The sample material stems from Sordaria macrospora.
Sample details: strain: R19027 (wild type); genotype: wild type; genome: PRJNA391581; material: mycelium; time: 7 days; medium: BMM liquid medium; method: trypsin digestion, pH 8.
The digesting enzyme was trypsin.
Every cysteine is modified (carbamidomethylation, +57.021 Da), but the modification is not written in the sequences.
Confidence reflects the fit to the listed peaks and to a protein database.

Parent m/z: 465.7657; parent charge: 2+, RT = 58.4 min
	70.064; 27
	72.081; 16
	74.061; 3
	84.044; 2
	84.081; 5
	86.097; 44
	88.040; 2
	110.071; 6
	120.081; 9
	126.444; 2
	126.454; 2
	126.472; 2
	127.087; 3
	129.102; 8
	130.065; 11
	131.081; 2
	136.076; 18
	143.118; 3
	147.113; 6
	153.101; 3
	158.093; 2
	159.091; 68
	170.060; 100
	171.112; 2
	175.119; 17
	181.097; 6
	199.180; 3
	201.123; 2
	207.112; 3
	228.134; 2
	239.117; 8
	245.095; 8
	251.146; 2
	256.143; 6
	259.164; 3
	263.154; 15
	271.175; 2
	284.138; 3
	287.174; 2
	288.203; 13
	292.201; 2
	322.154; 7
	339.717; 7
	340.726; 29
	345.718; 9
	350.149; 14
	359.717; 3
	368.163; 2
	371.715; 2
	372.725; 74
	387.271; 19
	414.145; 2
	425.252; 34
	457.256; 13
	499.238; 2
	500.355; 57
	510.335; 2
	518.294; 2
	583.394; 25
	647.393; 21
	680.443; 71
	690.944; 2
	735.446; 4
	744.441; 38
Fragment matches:
175.119 y1 +R
288.203 y2 +L
387.271 y3 +V
500.355 y4 +I
647.393 y5 +M[+15.9949]
744.441 y6 +P
372.725 y6(2+)
284.138 b2 +WP
158.093 y1-NH3
271.175 y2-NH3
583.394 y5-CH4SO
680.443 y6-CH4SO
340.726 y6-CH4SO(2+)
256.143 a2
457.256 p-NH3(2+)
245.095 PM[+15.9949] internal
70.064 Imm-P
72.081 Imm-V
86.097 Imm-L/I
159.091 Imm-W
Best hit: WPM[+15.9949]IVLR
Match probability: 99%
Mods: oxidation on M3
Chemical formula: C44H71N11O9S
Calculated monoisotopic mass: 929.5157 Da
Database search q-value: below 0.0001
Source protein: Phosphoketolase (SMACR_08757, A0A8S8ZI24)
Protein positions: 305-311
Protein's organism: Sordaria macrospora
Stretches of unproven order: none